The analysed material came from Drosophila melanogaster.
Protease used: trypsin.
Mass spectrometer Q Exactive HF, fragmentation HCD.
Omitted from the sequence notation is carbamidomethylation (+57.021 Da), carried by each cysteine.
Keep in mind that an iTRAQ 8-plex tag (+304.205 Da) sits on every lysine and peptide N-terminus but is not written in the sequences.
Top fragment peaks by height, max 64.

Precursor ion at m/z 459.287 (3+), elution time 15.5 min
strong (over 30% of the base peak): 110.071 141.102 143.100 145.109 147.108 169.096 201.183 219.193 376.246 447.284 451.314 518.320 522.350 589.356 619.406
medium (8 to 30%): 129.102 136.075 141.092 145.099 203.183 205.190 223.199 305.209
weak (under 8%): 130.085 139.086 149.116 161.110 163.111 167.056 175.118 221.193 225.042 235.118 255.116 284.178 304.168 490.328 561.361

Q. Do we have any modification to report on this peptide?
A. Modifications to report: none.

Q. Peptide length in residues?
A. It has 9 residues.

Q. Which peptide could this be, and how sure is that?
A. AAAAPAPAK
Certainty: very high, 99%

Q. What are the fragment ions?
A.
- AP-CO internal, 141.102
- AP internal, 169.096
- tag ion, 305.209
- b1+, 376.246
- b2+, 447.284
- y1+, 451.314
- a3+, 490.328
- b3+, 518.320
- y2+, 522.350
- a4+, 561.361
- b4+, 589.356
- y3+, 619.406

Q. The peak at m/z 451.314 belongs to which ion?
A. m/z 451.314 is due to y1+, that is, the last residue (K), charge 1+.

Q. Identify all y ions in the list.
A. y1, y2 and y3.

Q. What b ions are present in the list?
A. b1, b2, b3 and b4.